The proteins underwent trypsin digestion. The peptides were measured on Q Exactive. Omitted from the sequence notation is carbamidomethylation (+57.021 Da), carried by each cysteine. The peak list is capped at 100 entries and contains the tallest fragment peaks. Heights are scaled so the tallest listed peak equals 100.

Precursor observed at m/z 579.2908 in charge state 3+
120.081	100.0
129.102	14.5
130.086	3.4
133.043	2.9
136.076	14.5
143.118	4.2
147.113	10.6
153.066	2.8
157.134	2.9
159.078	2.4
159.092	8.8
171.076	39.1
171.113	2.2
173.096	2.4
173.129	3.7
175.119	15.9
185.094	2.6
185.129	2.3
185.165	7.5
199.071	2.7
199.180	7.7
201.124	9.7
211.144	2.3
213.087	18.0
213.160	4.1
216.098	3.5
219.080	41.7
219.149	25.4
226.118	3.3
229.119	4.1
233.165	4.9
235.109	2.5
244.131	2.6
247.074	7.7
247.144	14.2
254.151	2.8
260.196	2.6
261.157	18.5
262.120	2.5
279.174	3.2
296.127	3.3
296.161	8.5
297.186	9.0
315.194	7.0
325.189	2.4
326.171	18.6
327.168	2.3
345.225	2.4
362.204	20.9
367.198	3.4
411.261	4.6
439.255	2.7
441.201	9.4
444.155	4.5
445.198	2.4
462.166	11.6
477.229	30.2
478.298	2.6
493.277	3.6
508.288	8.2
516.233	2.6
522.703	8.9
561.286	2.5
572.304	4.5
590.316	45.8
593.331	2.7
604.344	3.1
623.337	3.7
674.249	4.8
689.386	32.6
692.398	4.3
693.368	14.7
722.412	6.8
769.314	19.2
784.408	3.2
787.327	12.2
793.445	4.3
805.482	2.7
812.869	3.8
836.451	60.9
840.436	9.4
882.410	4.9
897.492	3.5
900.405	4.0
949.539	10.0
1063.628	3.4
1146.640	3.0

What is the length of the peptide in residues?
16 amino acid residues.

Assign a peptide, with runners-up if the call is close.
DMGGTPDLIFVIDTNK - secure

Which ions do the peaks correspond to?
- imm. F, 120.08
- y1-H2O, 129.10
- y1-NH3, 130.09
- y1, 147.11
- internal GT, 159.08
- internal PD-CO, 185.09
- internal VI-CO, 185.17
- internal DL-CO, 201.12
- internal PD, 213.09
- internal VI, 213.16
- internal TN, 216.10
- a2, 219.08
- internal FV-CO, 219.15
- internal DL, 229.12
- y2-NH3, 244.13
- b2, 247.07
- internal FV, 247.14
- y2, 261.16
- internal PDL, 326.17
- y3, 362.20
- internal PDLI, 439.26
- b5-H2O, 444.16
- b5, 462.17
- y4, 477.23
- y5-H2O, 572.30
- y5, 590.32
- b7, 674.25
- y6, 689.39
- b8-H2O, 769.31
- b8, 787.33
- y7, 836.45
- b9-H2O, 882.41
- b9, 900.41
- y8, 949.54

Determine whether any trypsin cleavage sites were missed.
No missed sites.